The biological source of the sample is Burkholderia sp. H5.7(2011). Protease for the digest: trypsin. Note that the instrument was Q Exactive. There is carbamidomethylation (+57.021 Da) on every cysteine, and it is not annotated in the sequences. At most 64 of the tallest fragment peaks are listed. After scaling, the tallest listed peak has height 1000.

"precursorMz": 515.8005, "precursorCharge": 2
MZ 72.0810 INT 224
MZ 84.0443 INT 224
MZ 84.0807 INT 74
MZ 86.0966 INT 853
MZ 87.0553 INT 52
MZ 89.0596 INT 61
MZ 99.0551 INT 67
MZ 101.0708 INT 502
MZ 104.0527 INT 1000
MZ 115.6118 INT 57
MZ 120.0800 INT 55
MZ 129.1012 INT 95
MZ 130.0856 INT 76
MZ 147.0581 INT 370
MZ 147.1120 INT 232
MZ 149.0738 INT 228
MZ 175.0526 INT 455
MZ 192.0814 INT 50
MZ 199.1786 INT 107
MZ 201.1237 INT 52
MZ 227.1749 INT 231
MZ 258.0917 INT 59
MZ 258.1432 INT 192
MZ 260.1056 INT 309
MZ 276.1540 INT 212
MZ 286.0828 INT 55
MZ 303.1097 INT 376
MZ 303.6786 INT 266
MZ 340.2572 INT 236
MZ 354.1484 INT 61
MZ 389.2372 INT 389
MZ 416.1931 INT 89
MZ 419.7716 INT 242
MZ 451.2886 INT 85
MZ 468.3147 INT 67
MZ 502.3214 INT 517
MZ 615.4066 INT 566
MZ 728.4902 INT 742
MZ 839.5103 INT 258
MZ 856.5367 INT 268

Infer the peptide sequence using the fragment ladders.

Converting the precursor at m/z 515.8005 (2+) to neutral mass gives 1029.586 Da.

Reading the y ions from the C-terminus, with water plus a proton (19.018) as the start:
y1 147.1120: +128.0942 = K
y2 276.1540: +129.0420 = E
y3 389.2372: +113.0832 = L/I
y4 502.3214: +113.0842 = L/I
y5 615.4066: +113.0852 = L/I
y6 728.4902: +113.0836 = L/I
y7 856.5367: +128.0465 = Q
Mass difference, last y ion to MH+: 174.06 = a mass that would fit S + S

b series, reading in from the N-terminus, initial value a proton (1.007):
b? 175.0526: +174.0453 = a mass that would fit S + S
b? 303.1097: +128.0571 = Q
b? 416.1931: +113.0834 = L/I

Combined: [174.0453 Da]QLLLLEK. These steps give only the mass of each gap. Leu and Ile weigh the same, so both are written L.

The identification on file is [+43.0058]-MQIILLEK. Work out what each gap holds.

[+43.0058]-M accounts for the 174.0453 gap (calc. 174.046).
Peptide mass: 1029.589 Da (calculated).

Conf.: 90%
Annotation: 84.0443 is imm E-H2O, 84.0807 is imm K-NH3, 86.0966 is imm L/I, 101.0708 is imm Q, 104.0527 is imm M, 129.1012 is y1-H2O, 130.0856 is y1-NH3, 147.0581 is a1, 147.1120 is y1, 175.0526 is b1, 199.1786 is int(II-CO), 227.1749 is int(II), 258.1432 is y2-H2O, 276.1540 is y2, 286.0828 is b2-NH3, 303.1097 is b2, 340.2572 is int(IIL), 389.2372 is y3, 416.1931 is b3, 419.7716 is y7-H2O^2, 468.3147 is int(QIIL), 502.3214 is y4, 615.4066 is y5, 728.4902 is y6, 839.5103 is y7-NH3, 856.5367 is y7